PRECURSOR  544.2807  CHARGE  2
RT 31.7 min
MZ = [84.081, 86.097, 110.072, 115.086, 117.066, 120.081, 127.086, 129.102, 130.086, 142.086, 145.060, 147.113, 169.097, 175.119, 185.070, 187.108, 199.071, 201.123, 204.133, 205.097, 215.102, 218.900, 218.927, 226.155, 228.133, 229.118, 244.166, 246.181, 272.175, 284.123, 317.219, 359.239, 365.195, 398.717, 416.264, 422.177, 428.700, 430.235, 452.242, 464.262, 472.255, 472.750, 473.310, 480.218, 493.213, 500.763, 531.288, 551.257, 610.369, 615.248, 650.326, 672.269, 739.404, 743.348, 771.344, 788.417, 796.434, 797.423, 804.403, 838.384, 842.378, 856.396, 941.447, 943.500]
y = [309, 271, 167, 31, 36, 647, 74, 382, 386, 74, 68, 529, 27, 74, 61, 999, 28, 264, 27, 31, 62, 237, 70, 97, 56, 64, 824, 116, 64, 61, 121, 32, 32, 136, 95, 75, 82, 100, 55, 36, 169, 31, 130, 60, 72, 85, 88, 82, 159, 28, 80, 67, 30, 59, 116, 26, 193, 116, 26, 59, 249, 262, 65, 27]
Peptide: SGFGEHGVAVK (prob. 99%)
Elemental formula: C48H74N14O15
Calculated monoisotopic mass: 1086.5458 Da
Precursor mass error: +1.0 ppm
Matched intensity: 48%
Precursor neutral mass: 1086.547 Da
Order taken from the database: none
Marked peaks: 84.081 [imm(K-NH3)], 110.072 [imm(H)], 117.066 [a2], 120.081 [imm(F)], 129.102 [y1-H2O], 130.086 [y1-NH3], 145.060 [b2], 147.113 [y1], 228.133 [internal GVA], 246.181 [y2], 317.219 [y3], 365.195 [internal HGVA], 398.717 [y8^2], 472.255 [y9^2], 473.310 [y5], 500.763 [y10^2], 610.369 [y6], 615.248 [b6], 672.269 [b7], 739.404 [y7], 743.348 [a8], 771.344 [b8], 796.434 [y8], 842.378 [b9], 941.447 [b10], 943.500 [y9]

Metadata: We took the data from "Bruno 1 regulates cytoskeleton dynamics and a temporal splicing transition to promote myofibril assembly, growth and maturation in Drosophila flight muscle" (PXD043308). The analysed material came from Drosophila melanogaster. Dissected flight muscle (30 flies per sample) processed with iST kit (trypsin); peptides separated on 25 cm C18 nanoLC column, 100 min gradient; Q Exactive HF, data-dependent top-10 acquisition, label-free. Experimental condition: material: flight muscle. Proteins were cut into peptides with trypsin. Instrument: Q Exactive HF (fragmentation by HCD).